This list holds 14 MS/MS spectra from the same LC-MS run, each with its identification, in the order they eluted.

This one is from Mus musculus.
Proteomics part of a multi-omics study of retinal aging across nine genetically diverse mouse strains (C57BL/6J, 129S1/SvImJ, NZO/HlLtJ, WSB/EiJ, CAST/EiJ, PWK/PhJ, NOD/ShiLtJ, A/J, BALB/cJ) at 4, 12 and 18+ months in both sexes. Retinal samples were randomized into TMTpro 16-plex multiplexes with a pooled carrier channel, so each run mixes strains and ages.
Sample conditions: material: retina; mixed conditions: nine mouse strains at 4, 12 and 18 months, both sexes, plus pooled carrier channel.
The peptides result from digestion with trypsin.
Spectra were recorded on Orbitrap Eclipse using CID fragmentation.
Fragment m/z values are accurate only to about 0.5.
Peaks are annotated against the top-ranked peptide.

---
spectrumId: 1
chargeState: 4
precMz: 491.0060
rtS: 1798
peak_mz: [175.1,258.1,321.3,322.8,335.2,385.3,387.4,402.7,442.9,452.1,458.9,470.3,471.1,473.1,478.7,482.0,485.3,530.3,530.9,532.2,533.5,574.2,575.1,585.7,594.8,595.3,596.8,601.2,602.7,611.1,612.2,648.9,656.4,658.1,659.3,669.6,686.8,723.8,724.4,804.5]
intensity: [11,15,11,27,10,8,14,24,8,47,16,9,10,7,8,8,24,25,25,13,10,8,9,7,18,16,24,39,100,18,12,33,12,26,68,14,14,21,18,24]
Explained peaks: y1 +R at 175.1, y5^2 at 322.8, y6^2 +E at 387.4, y7^2 +E at 452.1, y9^2 +ED at 574.2, y11^2 +PE at 686.8, b5^2 at 473.1, b6^2 +D at 530.3, b7^2 +E at 594.8, b8^2 +E at 659.3, b9^2 +E at 723.8, y3-17 at 385.3, b7-18^2 at 585.7
Leading candidate: (+304.21)-RQPEEDEEELARR
Probability: 0.99
Next best: none found
Monoisotopic mass: 1959.9935 Da
Mass error: +0.7 ppm
Share of listed intensity explained: 34%

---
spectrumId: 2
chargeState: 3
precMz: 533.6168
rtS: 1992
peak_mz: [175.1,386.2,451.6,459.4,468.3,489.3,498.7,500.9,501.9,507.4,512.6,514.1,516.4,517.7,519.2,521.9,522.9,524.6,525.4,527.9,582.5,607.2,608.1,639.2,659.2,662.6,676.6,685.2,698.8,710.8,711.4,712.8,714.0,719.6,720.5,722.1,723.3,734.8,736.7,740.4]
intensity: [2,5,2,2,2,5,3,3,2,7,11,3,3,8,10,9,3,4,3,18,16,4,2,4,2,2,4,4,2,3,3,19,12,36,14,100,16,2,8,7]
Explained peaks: y3 +PNR at 386.2, b1 +(+304.21)-Y at 468.3, b2 +N at 582.5, b7^2 at 607.2, b9^2 +PN at 712.8, precursor-18^3 at 527.9
Leading candidate: (+304.21)-YNPYTNRPNR
Probability: 0.90
Next best: none found
Monoisotopic mass: 1597.8286 Da
Mass error: -0.0 ppm
Share of listed intensity explained: 18%

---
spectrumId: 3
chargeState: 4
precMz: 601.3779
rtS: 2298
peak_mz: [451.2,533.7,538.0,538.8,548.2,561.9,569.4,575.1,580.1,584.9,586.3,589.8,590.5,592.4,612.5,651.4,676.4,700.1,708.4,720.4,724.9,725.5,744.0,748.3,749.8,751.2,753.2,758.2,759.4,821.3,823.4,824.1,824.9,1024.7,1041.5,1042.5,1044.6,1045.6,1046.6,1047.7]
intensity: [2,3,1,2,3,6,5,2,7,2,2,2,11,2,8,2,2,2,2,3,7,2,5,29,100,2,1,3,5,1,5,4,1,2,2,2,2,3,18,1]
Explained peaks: y5^2 at 590.5, b5 at 720.4, b7^2 +AK(+304.21) at 612.5, b9^2 +PQ at 724.9
Leading candidate: (+304.21)-AASGEAK(+304.21)PQAK(+304.21)K(+304.21)
Probability: 0.90
Next best: none found
Monoisotopic mass: 2401.4799 Da
Mass error: +1.1 ppm
Share of listed intensity explained: 11%

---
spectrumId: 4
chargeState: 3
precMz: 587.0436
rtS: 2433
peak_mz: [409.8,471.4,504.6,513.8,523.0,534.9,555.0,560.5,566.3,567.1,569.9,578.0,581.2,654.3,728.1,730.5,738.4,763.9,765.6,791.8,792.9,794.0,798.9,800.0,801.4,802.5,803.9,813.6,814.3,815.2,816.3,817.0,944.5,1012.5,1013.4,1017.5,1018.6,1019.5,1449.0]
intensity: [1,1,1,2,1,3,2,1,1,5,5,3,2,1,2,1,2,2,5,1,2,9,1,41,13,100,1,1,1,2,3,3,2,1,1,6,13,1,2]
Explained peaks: b6^2 at 792.9, y4-17 at 801.4
Leading candidate: (+304.21)-FGK(+304.21)PNK(+304.21)R
Probability: 0.90
Next best: none found
Monoisotopic mass: 1758.1086 Da
Mass error: +0.2 ppm
Share of listed intensity explained: 6%

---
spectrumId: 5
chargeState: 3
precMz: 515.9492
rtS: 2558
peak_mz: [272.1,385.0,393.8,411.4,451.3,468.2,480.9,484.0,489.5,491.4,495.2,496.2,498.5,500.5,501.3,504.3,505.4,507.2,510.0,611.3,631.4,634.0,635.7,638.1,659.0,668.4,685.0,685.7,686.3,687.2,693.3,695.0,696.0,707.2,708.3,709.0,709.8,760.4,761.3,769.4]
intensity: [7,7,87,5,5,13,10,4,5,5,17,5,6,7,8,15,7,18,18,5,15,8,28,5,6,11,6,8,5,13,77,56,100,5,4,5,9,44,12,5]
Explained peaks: y2 +PR at 272.1, y7^2 at 393.8, b1 +(+304.21)-Y at 468.2, b2 +Y at 631.4, b3 +E at 760.4, b8^2 at 638.1, b9^2 +P at 686.3, y7-17 at 769.4, precursor-18^3 at 510.0, b3 iso1 at 761.3
Leading candidate: (+304.21)-YYETGSIRPR
Probability: 0.99
Next best: none found
Monoisotopic mass: 1544.8272 Da
Mass error: -0.9 ppm
Share of listed intensity explained: 31%

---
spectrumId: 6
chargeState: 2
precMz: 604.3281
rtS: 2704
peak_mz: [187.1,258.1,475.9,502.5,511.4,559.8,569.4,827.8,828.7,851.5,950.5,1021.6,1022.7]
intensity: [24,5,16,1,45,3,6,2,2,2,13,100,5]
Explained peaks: y2 +PA at 187.1, y3 +A at 258.1, b5 at 851.5, b6 +V at 950.5, b7 +A at 1021.6, b7 iso1 at 1022.7
Leading candidate: (+304.21)-TETSQVAPA
Probability: 0.90
Next best: none found
Monoisotopic mass: 1206.6417 Da
Mass error: -0.0 ppm
Share of listed intensity explained: 66%

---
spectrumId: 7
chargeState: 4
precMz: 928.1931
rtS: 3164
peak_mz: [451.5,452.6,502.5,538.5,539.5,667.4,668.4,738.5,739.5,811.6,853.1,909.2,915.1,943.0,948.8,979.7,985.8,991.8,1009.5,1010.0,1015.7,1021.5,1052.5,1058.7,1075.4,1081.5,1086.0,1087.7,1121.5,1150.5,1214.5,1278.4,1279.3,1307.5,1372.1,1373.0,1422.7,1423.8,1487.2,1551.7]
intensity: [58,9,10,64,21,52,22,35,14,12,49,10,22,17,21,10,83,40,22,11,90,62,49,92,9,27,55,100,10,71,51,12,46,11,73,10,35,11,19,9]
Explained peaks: y1 +K(+304.21) at 451.5, y2 +S at 538.5, y3 +E at 667.4, y4 +A at 738.5, b7 at 1121.5, b10 +TEA at 1422.7, b11 +E at 1551.7, b13^2 +GK(+304.21) at 1021.5, b14^2 +E at 1086.0, b15^2 +E at 1150.5, b16^2 +Q at 1214.5, b18^2 +EG at 1307.5, y1 iso1 at 452.6, y2 iso1 at 539.5, y3 iso1 at 668.4, y4 iso1 at 739.5, b10 iso1 at 1423.8
Leading candidate: (+304.21)-EDEQEGETEAEGK(+304.21)EEQEGETEAESK(+304.21)
Probability: 0.99
Next best: none found
Monoisotopic mass: 3708.7431 Da
Mass error: +0.0 ppm
Share of listed intensity explained: 41%

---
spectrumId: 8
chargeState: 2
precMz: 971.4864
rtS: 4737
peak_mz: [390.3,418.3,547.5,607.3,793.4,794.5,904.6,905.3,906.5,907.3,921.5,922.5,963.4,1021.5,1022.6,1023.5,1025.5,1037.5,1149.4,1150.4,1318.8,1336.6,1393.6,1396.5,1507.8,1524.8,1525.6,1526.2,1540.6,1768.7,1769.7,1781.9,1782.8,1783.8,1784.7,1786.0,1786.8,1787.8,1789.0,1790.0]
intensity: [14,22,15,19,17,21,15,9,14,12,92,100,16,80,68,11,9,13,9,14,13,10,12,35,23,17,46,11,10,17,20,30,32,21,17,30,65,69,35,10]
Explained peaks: y5 at 607.3, y7 +SV at 793.4, y8 +Q at 921.5, y13 at 1524.8, b1 +(+304.21)-I at 418.3, b2 +E at 547.5, b5 +NNM at 906.5, b6 +D at 1021.5, b7 +Q at 1149.4, y13-17 at 1507.8, b9-17 at 1318.8, a1 at 390.3
Leading candidate: (+304.21)-IENNMDQSVGFVER
Probability: 0.90
Next best: none found
Monoisotopic mass: 1940.9587 Da
Mass error: -0.2 ppm
Share of listed intensity explained: 31%

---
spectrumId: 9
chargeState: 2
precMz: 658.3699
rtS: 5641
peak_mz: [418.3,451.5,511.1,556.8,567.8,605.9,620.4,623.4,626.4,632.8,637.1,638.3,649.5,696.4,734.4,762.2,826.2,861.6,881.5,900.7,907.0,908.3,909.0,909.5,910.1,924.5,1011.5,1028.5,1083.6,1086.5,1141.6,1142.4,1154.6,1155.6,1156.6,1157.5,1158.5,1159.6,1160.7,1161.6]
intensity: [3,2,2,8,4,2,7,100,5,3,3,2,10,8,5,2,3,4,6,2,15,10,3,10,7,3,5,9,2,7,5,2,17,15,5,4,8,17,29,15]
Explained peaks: y5 at 696.4, y7 +VE at 924.5, b3 +(+304.21)-SVE at 620.4, b4 +N at 734.4, b5 +F at 881.5, b6 +F at 1028.5, b7 +L at 1141.6, y3-17 at 418.3, b6-17 at 1011.5, precursor-18^2 at 649.5
Leading candidate: (+304.21)-SVENFFLR
Probability: 0.99
Next best: none found
Monoisotopic mass: 1314.7257 Da
Mass error: -0.3 ppm
Share of listed intensity explained: 17%

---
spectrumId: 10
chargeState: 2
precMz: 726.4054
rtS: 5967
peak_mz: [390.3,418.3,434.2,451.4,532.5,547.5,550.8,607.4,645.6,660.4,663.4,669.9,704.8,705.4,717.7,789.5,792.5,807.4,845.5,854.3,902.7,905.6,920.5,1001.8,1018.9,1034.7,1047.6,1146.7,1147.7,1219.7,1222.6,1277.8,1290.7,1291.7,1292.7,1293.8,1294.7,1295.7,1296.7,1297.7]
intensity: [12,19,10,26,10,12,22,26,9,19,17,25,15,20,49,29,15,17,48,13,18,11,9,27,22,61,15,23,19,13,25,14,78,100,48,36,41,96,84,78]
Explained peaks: y5 at 607.4, y7 +AE at 807.4, y8 +I at 920.5, y9 +N at 1034.7, b1 +(+304.21)-I at 418.3, b2 +N at 532.5, b3 +I at 645.6, b5 +AE at 845.5, b7 +MA at 1047.6, b8 +V at 1146.7, b9 +M at 1277.8, a1 at 390.3, precursor-18^2 at 717.7, b8 iso1 at 1147.7
Leading candidate: (+304.21)-INIAEMAVMR
Probability: 0.99
Next best: none found
Monoisotopic mass: 1450.7961 Da
Mass error: +0.1 ppm
Share of listed intensity explained: 27%

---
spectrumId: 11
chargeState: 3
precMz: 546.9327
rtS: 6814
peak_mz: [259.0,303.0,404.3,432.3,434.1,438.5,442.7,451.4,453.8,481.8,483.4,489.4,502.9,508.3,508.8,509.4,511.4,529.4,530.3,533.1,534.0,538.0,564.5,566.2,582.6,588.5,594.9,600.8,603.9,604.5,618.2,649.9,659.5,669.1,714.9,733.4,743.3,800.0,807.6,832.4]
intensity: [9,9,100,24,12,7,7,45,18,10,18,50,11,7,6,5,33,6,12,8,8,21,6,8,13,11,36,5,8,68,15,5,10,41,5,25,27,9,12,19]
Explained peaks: y1 +K(+304.21) at 451.4, y2 +M at 582.6, y4 +PQ at 807.6, y5^2 +V at 453.8, y6^2 +D at 511.4, y7^2 +W at 604.5, y8^2 +E at 669.1, b3 +(+42.01)-MEE at 432.3, b4 +W at 618.2, b5 +D at 733.4, b6 +V at 832.4, b8^2 +PQ at 529.4, b9^2 +M at 594.9, a3 at 404.3
Leading candidate: (+42.01)-MEEWDVPQMK(+304.21)
Probability: 0.99
Next best: none found
Monoisotopic mass: 1637.7754 Da
Mass error: +0.5 ppm
Share of listed intensity explained: 61%

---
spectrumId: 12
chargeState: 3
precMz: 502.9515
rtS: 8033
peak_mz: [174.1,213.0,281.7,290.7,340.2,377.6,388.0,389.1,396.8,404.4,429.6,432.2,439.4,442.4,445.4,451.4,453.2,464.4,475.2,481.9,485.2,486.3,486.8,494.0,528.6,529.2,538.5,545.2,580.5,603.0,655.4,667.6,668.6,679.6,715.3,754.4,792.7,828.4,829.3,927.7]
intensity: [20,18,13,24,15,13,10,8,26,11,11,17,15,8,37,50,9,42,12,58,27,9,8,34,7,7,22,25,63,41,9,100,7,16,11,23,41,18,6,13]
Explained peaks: y1 +K(+304.21) at 451.4, y2 +E at 580.5, y2^2 at 290.7, y3 +V at 679.6, y4 +L at 792.7, y6^2 +GI at 481.9, y7^2 +I at 538.5, y8^2 +E at 603.0, y9^2 +E at 667.6, b1 +(+42.01)-M at 174.1, b3 +EE at 432.2, b4 +I at 545.2, b6 +GI at 715.3, b7 +L at 828.4, b8 +V at 927.7, b8^2 at 464.4, b9^2 +E at 528.6, b7 iso1 at 829.3
Leading candidate: (+42.01)-MEEIGILVEK(+304.21)
Probability: 0.99
Next best: none found
Monoisotopic mass: 1505.8336 Da
Mass error: -0.6 ppm
Share of listed intensity explained: 64%

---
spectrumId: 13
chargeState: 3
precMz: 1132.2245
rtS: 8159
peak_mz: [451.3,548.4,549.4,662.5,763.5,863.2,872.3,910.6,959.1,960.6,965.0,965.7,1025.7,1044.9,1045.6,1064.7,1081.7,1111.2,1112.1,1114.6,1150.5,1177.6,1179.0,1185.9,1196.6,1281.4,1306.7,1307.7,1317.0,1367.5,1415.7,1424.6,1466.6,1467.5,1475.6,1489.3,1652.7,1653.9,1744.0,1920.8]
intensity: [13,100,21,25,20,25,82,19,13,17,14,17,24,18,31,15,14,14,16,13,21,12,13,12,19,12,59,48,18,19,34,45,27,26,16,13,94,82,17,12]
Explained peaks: y1 +K(+304.21) at 451.3, y2 +P at 548.4, y3 +N at 662.5, y4 +T at 763.5, y5 +F at 910.6, y6 +D at 1025.7, y13^2 at 872.3, y14^2 +W at 965.0, y15^2 +C(+57.02) at 1044.9, b8 at 1150.5, b10 +GV at 1306.7, b11 +C(+57.02) at 1466.6, b12 +W at 1652.7, b15^2 +PGL at 960.6, b19^2 at 1185.9, b21^2 +DF at 1317.0, b23^2 +TN at 1424.6, y13-18^2 at 863.2, y2 iso1 at 549.4, b10 iso1 at 1307.7, b11 iso1 at 1467.5
Leading candidate: (+304.21)-NPEGGDFEGVC(+57.02)WPGLSSYLDFTNPK(+304.21)
Probability: 0.90
Next best: none found
Monoisotopic mass: 3393.6473 Da
Mass error: +1.3 ppm
Share of listed intensity explained: 66%

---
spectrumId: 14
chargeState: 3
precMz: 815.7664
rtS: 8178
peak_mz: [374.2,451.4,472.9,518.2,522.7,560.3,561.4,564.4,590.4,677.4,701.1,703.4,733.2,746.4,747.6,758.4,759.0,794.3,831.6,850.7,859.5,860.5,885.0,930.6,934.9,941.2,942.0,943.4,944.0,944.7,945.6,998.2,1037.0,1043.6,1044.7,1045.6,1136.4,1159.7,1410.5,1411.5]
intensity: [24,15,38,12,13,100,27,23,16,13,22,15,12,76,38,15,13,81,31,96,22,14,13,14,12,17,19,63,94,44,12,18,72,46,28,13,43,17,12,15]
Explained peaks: y3 +QAR at 374.2, y4 +W at 560.3, y5 +W at 746.4, y6 +L at 859.5, y7 +A at 930.6, y9 +ND at 1159.7, b3 +(+304.21)-GDI at 590.4, b4 +L at 703.4, b5 +Q at 831.6, b6 +I at 944.7, b6^2 at 472.9, b7 +V at 1043.6, b10^2 +DQN at 701.1, b11^2 +D at 758.4, b12^2 +A at 794.3, b13^2 +L at 850.7, b14^2 +W at 943.4, b15^2 +W at 1037.0, b17^2 +QA at 1136.4, y4 iso1 at 561.4, y5 iso1 at 747.6, y6 iso1 at 860.5, b6 iso1 at 945.6, b7 iso1 at 1044.7
Leading candidate: (+304.21)-GDILQIVDQNDALWWQAR
Probability: 0.99
Next best: none found
Monoisotopic mass: 2444.2773 Da
Mass error: +0.0 ppm
Share of listed intensity explained: 75%